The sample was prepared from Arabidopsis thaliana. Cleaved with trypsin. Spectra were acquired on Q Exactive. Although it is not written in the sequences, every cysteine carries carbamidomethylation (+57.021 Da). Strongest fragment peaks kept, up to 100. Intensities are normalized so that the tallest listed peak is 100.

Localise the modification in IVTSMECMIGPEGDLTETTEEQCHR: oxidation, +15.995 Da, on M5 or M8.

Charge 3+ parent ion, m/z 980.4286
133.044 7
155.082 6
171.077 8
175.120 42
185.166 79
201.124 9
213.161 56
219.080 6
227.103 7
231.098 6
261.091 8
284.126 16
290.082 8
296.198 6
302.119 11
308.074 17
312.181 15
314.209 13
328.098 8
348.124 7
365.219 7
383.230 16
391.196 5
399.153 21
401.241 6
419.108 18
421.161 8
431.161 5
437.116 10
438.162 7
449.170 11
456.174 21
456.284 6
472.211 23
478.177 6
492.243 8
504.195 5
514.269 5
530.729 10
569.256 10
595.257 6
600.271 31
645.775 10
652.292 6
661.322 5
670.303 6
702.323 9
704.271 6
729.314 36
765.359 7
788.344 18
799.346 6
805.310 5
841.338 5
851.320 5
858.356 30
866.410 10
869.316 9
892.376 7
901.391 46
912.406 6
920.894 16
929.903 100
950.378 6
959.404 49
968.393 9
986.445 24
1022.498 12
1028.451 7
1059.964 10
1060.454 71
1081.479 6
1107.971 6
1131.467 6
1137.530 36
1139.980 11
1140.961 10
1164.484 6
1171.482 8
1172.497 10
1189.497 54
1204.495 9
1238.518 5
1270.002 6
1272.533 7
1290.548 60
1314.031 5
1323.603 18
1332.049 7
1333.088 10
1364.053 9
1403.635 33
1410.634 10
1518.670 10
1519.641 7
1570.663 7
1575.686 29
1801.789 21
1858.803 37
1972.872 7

Looking at y18++ at 1059.964, y19++ at 1139.980 and y20++ at 1204.495, the match is with M8, not with M5. The modification is placed on M8, which gives IVTSMECM[Oxidation]IGPEGDLTETTEEQCHR.

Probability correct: 0.99
What each peak is: 133.044 imm C(cam) | 155.082 int GP | 175.120 y1 | 185.166 a2 | 201.124 int VT | 213.161 b2 | 219.080 int SM | 227.103 int PE | 231.098 int TE | 261.091 int ME | 284.126 int GPE | 290.082 int EC | 296.198 b3-H2O | 308.074 int CM[Oxidation] | 312.181 y2 | 314.209 b3 | 348.124 int SME | 383.230 b4-H2O | 399.153 int PEGD | 401.241 b4 | 419.108 int ECM[Oxidation]-H2O | 421.161 int CM[Oxidation]I | 437.116 int ECM[Oxidation] | 449.170 int TSME | 472.211 y3 | 514.269 b5-H2O | 530.729 y8++ | 595.257 y9++ | 600.271 y4 | 645.775 y10++ | 661.322 b6 | 702.323 y11++ | 729.314 y5 | 788.344 y13++ | 841.338 y6-NH3 | 858.356 y6 | 901.391 y15++ | 920.894 y16-H2O++ | 929.903 y16++ | 950.378 b8-H2O | 959.404 y7 | 968.393 b8 | 986.445 y17++ | 1059.964 y18++ | 1060.454 y8 | 1081.479 b9 | 1131.467 y19-NH3++ | 1139.980 y19++ | 1171.482 y9-H2O | 1172.497 y20-CH4SO++ | 1189.497 y9 | 1204.495 y20++ | 1272.533 y10-H2O | 1290.548 y10 | 1364.053 y23++ | 1403.635 y11 | 1518.670 y12 | 1575.686 y13 | 1801.789 y15 | 1858.803 y16